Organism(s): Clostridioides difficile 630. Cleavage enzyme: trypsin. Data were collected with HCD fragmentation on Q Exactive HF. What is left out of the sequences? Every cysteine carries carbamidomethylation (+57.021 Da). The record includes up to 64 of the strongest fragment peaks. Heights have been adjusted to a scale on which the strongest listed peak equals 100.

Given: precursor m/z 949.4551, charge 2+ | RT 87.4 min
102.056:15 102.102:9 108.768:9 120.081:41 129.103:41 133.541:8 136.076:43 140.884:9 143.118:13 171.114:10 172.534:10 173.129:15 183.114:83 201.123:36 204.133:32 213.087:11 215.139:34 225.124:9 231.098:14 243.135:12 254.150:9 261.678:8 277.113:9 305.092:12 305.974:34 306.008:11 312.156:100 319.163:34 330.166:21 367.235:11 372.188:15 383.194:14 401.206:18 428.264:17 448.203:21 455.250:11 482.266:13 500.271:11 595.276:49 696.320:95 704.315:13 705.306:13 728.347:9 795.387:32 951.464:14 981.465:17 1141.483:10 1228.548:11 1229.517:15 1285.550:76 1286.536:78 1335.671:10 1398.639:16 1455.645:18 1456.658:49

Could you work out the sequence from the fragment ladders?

The precursor at m/z 949.4551, charge 2+, has a neutral mass of 1896.896 Da.

y ladder as read from the C-terminus, with water plus a proton (19.018) as the base:
y2 204.133: +185.115 = possibly G + K (order not shown)
y3 319.163: +115.030 = D
y4 448.203: +129.040 = E
y5 595.276: +147.073 = F
y6 696.320: +101.044 = T
y7 795.387: +99.067 = V
y8 981.465: +186.078 = W
y9 1141.483: +160.018 = C(+57.02)
y11 1285.550: +144.067 = possibly G + S (order not shown)
y12 1398.639: +113.089 = L/I
y13 1455.645: +57.006 = G
Gap between the last y ion and the whole peptide (MH+): 442.26 = a gap that this step does not resolve

b ladder from the N-terminus, baseline proton = 1.007:
b2 201.123: +200.116 = possibly L/I + S, or T + V (order not shown)
b3 330.166: +129.043 = E
b5 500.271: +170.105 = possibly A + V, or G + L/I (order not shown)

From b 330.166, y 1455.645 and the neutral mass: 113.10 = L/I

The steps fix (200.116 Da)ELGL(144.067 Da)CWVTFED(185.115 Da), where a mass stands for residues that they leave open. Any L could be I.

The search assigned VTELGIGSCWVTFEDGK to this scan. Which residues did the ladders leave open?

200.116 = VT (calculated 200.116)
144.067 = GS (calculated 144.053)
185.115 = GK (calculated 185.116)
Total: 1896.893 Da calculated, 1896.896 Da from the precursor.

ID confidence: 99%
Identified fragments:
mz,ion
312.156,b3-H2O
696.320,y6
183.114,b2-H2O
1285.550,y11
595.276,y5
129.103,y1-H2O
120.081,immonium F
201.123,b2
215.139,internal-EL-CO
319.163,y3
204.133,y2
795.387,y7
448.203,y4
330.166,b3
1455.645,y13
981.465,y8
1398.639,y12
173.129,a2
102.056,immonium E
231.098,internal-TE
482.266,b5-H2O
143.118,internal-LG-CO
243.135,internal-EL
305.092,internal-GSC
1228.548,y10
500.271,b5
213.087,internal-TE-H2O
1141.483,y9
171.114,internal-LG
225.124,internal-EL-H2O